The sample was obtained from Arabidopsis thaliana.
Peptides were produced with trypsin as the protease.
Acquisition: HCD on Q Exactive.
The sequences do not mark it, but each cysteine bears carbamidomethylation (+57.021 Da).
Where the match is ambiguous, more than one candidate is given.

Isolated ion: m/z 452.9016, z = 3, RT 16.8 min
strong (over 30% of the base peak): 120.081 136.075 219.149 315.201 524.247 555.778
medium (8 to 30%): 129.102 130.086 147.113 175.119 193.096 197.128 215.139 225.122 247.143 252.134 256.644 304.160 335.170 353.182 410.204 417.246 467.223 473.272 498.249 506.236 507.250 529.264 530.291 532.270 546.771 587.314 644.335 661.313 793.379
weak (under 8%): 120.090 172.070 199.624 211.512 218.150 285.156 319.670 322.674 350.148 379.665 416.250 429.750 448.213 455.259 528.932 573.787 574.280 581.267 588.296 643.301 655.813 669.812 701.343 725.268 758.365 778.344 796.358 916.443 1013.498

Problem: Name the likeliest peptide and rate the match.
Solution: FVPPGTGGGGGGTPAK 99%

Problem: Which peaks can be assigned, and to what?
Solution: 147.11 = y1, 218.15 = y2, 315.20 = y3, 416.25 = y4, 473.27 = y5, 530.29 = y6, 587.31 = y7, 644.34 = y8, 322.67 = y8(2+), 916.44 = y12, 1013.50 = y13, 507.25 = y13(2+), 555.78 = y14(2+), 247.14 = b2, 129.10 = y1-18, 130.09 = y1-17, 199.62 = y4-18(2+), 455.26 = y5-18, 256.64 = y6-18(2+), 285.16 = y7-18(2+), 498.25 = y13-18(2+), 546.77 = y14-18(2+), 219.15 = a2, 172.07 = int. GGG, 197.13 = int. VP, 252.13 = int. PPG, 353.18 = int. PPGT, 410.20 = int. PPGTG, 467.22 = int. PPGTGG, 120.08 = immonium F